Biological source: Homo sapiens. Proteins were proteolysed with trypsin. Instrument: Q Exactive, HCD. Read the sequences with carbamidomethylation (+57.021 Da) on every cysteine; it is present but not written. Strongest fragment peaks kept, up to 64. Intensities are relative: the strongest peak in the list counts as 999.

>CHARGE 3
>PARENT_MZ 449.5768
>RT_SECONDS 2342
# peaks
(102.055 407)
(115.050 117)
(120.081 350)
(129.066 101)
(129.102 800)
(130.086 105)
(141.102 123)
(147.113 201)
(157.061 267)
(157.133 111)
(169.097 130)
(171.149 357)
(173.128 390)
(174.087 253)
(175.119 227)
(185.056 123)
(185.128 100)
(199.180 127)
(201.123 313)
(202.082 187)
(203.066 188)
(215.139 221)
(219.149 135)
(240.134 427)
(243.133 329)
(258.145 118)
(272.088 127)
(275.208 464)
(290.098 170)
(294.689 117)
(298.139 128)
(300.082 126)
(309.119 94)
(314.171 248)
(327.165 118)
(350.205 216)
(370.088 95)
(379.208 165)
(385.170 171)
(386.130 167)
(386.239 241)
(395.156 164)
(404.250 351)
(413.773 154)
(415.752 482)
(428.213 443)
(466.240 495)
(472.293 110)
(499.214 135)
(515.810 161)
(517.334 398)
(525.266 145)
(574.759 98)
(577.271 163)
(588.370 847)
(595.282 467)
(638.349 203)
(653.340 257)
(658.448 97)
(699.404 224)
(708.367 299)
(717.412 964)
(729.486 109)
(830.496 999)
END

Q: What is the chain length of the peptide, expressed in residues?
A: 12 residues.

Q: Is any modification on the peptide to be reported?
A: Yes - deamidation on Q10.

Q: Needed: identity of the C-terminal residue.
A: Lysine, K.

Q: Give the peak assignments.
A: 102.055 [immonium E], 129.102 [y1-H2O], 130.086 [y1-NH3], 147.113 [y1], 174.087 [a2], 185.056 [b2-NH3], 202.082 [b2], 272.088 [internal SDS-H2O], 275.208 [y2], 290.098 [internal SDS], 294.689 [y5++], 300.082 [b3-NH3], 314.171 [internal LEA], 350.205 [y6-H2O++], 386.130 [b4-H2O], 386.239 [y3-H2O], 404.250 [y3], 415.752 [y7++], 472.293 [y8++], 499.214 [b5-H2O], 515.810 [y9++], 517.334 [y4], 588.370 [y5], 699.404 [y6-H2O], 717.412 [y6], 830.496 [y7]

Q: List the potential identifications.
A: {"NSDSILEAIQ[+0.9840]KK": "99%"}

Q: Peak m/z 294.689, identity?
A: What appears at m/z 294.689 is y5++, namely the last 5 residues (AIQKK), charge 2+.